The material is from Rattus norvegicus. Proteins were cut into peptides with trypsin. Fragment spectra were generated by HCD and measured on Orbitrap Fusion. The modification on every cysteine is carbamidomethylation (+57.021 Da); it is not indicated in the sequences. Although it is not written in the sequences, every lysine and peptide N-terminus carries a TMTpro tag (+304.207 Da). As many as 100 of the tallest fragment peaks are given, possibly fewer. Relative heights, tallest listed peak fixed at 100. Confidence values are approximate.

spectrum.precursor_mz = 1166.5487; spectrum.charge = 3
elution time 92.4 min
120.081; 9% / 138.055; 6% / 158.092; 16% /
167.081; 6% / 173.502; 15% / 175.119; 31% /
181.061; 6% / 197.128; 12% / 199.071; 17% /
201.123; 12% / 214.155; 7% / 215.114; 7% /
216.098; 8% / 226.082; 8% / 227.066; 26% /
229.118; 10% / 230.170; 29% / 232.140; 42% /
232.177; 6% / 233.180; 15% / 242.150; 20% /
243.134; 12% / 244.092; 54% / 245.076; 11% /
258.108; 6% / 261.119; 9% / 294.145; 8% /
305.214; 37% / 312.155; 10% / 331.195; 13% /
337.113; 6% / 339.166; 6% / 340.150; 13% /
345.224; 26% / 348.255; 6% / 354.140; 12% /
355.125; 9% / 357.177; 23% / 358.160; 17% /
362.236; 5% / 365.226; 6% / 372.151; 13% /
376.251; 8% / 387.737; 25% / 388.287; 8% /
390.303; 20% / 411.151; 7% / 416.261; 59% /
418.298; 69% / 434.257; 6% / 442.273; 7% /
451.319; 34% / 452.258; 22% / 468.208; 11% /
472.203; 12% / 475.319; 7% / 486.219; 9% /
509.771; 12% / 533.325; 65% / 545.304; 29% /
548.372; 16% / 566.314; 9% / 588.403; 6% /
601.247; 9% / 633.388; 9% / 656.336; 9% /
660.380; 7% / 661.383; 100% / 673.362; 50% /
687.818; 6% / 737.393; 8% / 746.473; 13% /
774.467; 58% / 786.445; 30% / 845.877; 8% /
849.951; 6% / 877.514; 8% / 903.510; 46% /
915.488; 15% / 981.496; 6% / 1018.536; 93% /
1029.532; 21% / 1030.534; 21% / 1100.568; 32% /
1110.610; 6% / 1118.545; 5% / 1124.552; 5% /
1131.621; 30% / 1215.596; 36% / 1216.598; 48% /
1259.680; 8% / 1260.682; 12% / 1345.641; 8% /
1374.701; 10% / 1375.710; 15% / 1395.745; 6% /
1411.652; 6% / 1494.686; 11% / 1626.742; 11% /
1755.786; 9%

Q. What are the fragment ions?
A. 175.119 = y1+, 232.140 = y2+, 345.224 = y3+, 416.261 = y4+, 545.304 = y5+, 673.362 = y6+, 786.445 = y7+, 915.488 = y8+, 1029.532 = y9+, 1100.568 = y10+, 1215.596 = y11+, 418.298 = b1+, 533.325 = b2+, 661.383 = b3+, 774.467 = b4+, 903.510 = b5+, 1018.536 = b6+, 1131.621 = b7+, 1259.680 = b8+, 1374.701 = b9+, 158.092 = y1-NH3+, 215.114 = y2-NH3+, 656.336 = y6-NH3+, 390.303 = a1+, 633.388 = a3+, 746.473 = a4+, 201.123 = DL-CO internal, 214.155 = QI-CO internal, 216.098 = DQ-CO internal, 227.066 = ED-H2O internal, 229.118 = DL internal, 242.150 = QI internal, 243.134 = IE internal, 244.092 = DQ internal, 245.076 = ED internal, 258.108 = QE internal, 340.150 = IED-H2O internal, 357.177 = DQI internal, 358.160 = IED internal, 372.151 = QDQ internal, 472.203 = DLQD internal, 486.219 = DQIE internal, 305.214 = tag ion, 1030.534 = y9+ isotope, 1216.598 = y11+ isotope, 1375.710 = b9+ isotope

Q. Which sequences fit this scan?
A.
- IDQIEDLQDQLEDM(+15.99)M(+15.99)EDANEIQEALGR (99%)

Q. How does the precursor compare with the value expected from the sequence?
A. Against the calculated m/z of 1166.5455, the error is +2.8 ppm.